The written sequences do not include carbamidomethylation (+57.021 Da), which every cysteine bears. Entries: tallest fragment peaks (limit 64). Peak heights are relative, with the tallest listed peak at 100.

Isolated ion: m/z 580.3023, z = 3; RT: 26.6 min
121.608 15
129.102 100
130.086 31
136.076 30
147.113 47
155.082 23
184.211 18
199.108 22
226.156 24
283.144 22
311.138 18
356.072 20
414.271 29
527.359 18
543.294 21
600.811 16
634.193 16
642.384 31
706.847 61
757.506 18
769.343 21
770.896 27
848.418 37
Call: TPKPDDDAEKDLPGIK, confident, 99%
PTMs: none; Formula: C75H123N19O28; Theoretical neutral mass: 1737.8785 Da; Explained intensity: 71%; Bonds covered: 9 of 15; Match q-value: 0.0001; Organism: Aspergillus brasiliensis; Measured neutral mass: 1737.885 Da; Residues the ladder does not order: T1-P2, P4-D5, A8-K10, P13-I15
What each peak is:
121.608 15 ?
129.102 100 y1-H2O+
130.086 31 y1-NH3+
136.076 30 ?
147.113 47 y1+
155.082 23 int PG
184.211 18 ?
199.108 22 b2+
226.156 24 int PK
283.144 22 ?
311.138 18 ?
356.072 20 ?
414.271 29 y4+
527.359 18 y5+
543.294 21 y10++
600.811 16 y11++
634.193 16 ?
642.384 31 y6+
706.847 61 y13++
757.506 18 ?
769.343 21 b7+
770.896 27 y14++
848.418 37 ?

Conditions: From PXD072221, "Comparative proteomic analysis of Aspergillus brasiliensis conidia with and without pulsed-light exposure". Origin (species): Aspergillus brasiliensis CBS 101740. Experimental condition: strain: CBS 101740; material: conidia; treatment: pulsed light; dose: 1.24 J/cm2. Protease: trypsin. Spectra were acquired on Q Exactive HF.